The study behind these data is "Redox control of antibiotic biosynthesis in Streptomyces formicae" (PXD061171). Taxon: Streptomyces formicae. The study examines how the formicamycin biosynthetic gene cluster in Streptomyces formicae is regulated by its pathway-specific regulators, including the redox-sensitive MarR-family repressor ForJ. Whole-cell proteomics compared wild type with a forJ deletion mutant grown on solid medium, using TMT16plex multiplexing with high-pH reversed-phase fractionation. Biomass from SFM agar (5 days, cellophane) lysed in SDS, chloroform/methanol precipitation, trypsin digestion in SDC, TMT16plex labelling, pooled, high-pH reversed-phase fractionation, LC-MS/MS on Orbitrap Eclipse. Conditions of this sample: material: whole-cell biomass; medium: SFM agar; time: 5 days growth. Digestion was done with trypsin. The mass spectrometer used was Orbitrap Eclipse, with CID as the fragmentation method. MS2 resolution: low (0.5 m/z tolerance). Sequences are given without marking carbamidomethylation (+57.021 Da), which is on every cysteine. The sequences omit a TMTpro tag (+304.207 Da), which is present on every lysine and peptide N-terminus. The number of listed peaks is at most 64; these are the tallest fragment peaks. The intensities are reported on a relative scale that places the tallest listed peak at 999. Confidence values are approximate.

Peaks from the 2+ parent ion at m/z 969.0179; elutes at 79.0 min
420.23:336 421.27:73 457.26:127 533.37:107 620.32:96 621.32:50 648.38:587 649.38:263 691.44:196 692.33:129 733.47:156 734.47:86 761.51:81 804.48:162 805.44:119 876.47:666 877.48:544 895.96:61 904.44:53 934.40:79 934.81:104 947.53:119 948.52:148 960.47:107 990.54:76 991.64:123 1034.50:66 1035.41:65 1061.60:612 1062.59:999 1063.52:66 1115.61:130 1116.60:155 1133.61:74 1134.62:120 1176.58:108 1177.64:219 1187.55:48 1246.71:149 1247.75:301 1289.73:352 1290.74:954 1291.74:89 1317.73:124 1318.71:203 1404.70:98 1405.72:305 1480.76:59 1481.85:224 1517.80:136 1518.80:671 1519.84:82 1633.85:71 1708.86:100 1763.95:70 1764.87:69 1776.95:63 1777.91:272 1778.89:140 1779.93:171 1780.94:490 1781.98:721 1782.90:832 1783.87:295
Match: DIDLDASVIAYGPQR
Est. probability: 0.99
Calculated monoisotopic mass: 1936.0226 Da
Mass error: -0.7 ppm
Intensity explained: 35%
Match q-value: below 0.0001
Observed mass: 1936.021 Da
Order not fixed by the main ion series: G12-R15
Peaks accounted for:
457.26  y4
620.32  y5 +Y
691.44  y6 +A
804.48  y7 +I
990.54  y9 +SV
1061.60  y10 +A
1176.58  y11 +D
1289.73  y12 +L
1404.70  y13 +D
1517.80  y14 +I
420.23  b1 +D
533.37  b2 +I
648.38  b3 +D
761.51  b4 +L
876.47  b5 +D
947.53  b6 +A
1034.50  b7 +S
1133.61  b8 +V
1246.71  b9 +I
1317.73  b10 +A
1480.76  b11 +Y
1115.61  b8-H2O
733.47  a4
421.27  b1+i
621.32  y5+i
649.38  b3+i